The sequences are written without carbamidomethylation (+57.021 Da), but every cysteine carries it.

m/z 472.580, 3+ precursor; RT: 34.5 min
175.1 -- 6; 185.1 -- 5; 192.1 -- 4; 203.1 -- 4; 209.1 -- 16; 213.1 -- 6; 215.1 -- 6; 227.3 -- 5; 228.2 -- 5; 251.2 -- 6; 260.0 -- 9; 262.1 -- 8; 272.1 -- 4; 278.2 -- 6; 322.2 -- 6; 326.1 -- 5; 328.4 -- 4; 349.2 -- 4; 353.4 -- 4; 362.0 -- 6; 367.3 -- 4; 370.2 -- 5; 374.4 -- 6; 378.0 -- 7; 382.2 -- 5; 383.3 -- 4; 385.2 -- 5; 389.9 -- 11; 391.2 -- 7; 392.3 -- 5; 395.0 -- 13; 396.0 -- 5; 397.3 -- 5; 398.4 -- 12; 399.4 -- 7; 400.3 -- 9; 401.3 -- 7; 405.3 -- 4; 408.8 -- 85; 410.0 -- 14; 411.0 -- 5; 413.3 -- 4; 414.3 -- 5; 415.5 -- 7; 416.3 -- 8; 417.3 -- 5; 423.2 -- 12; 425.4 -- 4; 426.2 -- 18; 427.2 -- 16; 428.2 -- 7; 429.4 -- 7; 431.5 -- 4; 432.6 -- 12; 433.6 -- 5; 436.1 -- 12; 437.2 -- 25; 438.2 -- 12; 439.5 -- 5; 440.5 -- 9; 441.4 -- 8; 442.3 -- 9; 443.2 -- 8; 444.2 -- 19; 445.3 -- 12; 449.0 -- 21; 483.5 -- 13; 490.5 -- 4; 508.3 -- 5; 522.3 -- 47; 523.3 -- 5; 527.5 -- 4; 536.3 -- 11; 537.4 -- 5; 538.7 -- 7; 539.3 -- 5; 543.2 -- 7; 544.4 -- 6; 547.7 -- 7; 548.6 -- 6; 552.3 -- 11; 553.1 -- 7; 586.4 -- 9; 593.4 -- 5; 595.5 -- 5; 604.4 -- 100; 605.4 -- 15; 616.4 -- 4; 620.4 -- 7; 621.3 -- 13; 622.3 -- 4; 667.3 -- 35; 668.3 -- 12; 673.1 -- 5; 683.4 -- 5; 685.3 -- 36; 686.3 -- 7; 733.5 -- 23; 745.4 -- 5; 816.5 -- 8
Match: AHLEGLKDDYVR
Probability: 99%
Alternatives: n/a
PTMs: none | Chemical formula: C62H98N18O20 | Theoretical neutral mass: 1414.7205 Da | Intensity explained: 27% | Backbone bonds with an ion: 9 of 11 | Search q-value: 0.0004 | Species: Trypanosoma cruzi | Residues the ladder does not order: G5-L6, Y10-V11
Fragment annotation: 175.1 [y1]; 209.1 [b2]; 322.2 [b3]; 398.4 [y6^2+]; 423.2 [a4]; 437.2 [y3]; 449.0 [y11^3+]; 483.5 [y8^2+]; 552.3 [y4]; 604.4 [y10^2+]; 621.3 [b6 or b11^2+]; 667.3 [y5]; 668.3 [y5 isotope]

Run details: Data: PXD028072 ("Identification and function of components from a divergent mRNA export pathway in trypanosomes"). Taxonomy: Trypanosoma cruzi Dm28c. Recorded for this sample: strain: Dm28c; genotype: wild type. Protease: trypsin. Instrument: LTQ Orbitrap XL ETD. Fragment tolerance: 0.5 m/z.